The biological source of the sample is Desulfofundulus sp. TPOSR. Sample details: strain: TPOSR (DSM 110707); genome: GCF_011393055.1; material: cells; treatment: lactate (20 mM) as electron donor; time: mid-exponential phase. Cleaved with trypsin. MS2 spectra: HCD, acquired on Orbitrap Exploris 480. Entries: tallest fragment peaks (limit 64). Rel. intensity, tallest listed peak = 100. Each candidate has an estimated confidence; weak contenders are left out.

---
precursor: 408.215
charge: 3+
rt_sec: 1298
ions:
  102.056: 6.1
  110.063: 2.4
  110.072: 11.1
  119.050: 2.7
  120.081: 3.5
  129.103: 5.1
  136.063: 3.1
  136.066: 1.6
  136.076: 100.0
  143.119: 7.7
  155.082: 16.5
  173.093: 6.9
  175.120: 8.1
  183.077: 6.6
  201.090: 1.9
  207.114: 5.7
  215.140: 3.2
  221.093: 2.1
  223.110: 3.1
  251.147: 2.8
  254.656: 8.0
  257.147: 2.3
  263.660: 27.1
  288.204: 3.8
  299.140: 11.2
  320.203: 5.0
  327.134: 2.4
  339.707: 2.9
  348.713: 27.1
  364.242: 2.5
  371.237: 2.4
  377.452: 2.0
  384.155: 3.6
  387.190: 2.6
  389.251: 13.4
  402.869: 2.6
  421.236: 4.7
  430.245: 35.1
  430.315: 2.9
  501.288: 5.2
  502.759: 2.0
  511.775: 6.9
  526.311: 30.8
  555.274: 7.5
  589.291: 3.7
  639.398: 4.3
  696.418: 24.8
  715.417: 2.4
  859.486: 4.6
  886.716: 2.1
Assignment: EAYYGIHTLR [confident]
Molecular formula: C56H83N15O16; Calculated mass: 1221.6142 Da; Backbone bonds with an ion: 8 of 9; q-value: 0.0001; Order taken from the database: E1-A2
Explained peaks: a1 at 102.056, Imm-H at 110.072, Imm-Y at 136.076, a2 at 173.093, y1 at 175.120, b2-H2O at 183.077, b2 at 201.090, internal TL at 215.140, internal YG at 221.093, y4-H2O(2+) at 254.656, y4(2+) at 263.660, y2 at 288.204, internal YY-CO at 299.140, y5(2+) at 320.203, internal YY at 327.134, y6-H2O(2+) at 339.707, y6(2+) at 348.713, y3-H2O at 371.237, internal YYG at 384.155, y3 at 389.251, y7-H2O(2+) at 421.236, y7(2+) at 430.245, y8(2+) at 511.775, y4 at 526.311, y5 at 639.398, y6 at 696.418, y7 at 859.486